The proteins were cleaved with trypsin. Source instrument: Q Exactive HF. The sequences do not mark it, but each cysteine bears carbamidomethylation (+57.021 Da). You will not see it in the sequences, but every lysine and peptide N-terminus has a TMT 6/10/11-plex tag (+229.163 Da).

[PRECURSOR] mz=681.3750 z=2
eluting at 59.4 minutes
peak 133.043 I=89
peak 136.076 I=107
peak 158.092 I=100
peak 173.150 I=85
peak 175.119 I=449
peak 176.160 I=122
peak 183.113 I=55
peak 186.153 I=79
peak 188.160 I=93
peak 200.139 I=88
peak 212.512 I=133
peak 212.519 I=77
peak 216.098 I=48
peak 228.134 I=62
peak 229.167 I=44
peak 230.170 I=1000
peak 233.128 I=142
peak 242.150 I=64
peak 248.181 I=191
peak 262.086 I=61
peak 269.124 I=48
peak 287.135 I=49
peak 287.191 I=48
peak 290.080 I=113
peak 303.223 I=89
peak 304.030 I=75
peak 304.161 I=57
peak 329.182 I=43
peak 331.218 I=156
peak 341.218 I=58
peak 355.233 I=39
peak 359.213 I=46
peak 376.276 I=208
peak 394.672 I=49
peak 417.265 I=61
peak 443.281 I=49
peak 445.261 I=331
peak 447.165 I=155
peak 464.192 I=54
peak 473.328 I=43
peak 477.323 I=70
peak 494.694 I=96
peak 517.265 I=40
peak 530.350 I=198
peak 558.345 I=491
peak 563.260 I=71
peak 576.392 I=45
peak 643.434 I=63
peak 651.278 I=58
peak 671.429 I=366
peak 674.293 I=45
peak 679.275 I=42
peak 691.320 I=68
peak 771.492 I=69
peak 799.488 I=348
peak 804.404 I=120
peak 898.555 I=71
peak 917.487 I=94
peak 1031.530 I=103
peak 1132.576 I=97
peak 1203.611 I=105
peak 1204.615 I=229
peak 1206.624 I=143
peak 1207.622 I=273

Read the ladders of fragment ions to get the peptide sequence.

Precursor (2+) at m/z 681.3750: neutral mass 1360.735 Da.

Start at 19.018 (water plus a proton) and follow the y series from the C-terminus:
y1 175.119: +156.101 = R
y2 304.161: +129.042 = E
y3 464.192: +160.031 = C(+57.02)
y4 563.260: +99.068 = V
y5 691.320: +128.060 = Q
y6 804.404: +113.084 = L/I
y7 917.487: +113.083 = L/I
y8 1031.530: +114.043 = N
Remainder from the last y ion to MH+: 330.21 = T with the terminal +229.16

b ladder as read from the N-terminus, with a proton (1.007) as the base:
b1 331.218: +330.211 = T with the terminal +229.16
b2 445.261: +114.043 = N
b3 558.345: +113.084 = L/I
b4 671.429: +113.084 = L/I
b5 799.488: +128.059 = Q
b6 898.555: +99.067 = V
Delta mass, final b ion to full peptide (MH+ minus water): 445.18 = a stretch that the mass alone does not identify

The peptide assignment is TNLLQVCER, for which the calculated mass is 1360.734 Da. These steps cannot tell L from I.

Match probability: 99%
Explained peaks: 175.119 (y1); 304.161 (y2); 464.192 (y3); 563.260 (y4); 691.320 (y5); 804.404 (y6); 917.487 (y7); 1031.530 (y8); 331.218 (b1); 445.261 (b2); 558.345 (b3); 671.429 (b4); 799.488 (b5); 898.555 (b6); 158.092 (y1-NH3); 287.135 (y2-NH3); 447.165 (y3-NH3); 674.293 (y5-NH3); 303.223 (a1); 417.265 (a2); 530.350 (a3); 643.434 (a4); 771.492 (a5); 200.139 (internal NL-CO); 228.134 (internal NL); 242.150 (internal LQ); 262.086 (internal CE-CO); 290.080 (internal CE); 341.218 (internal NLL); 355.233 (internal LLQ); 133.043 (imm(C(cam))); 230.170 (tag ion)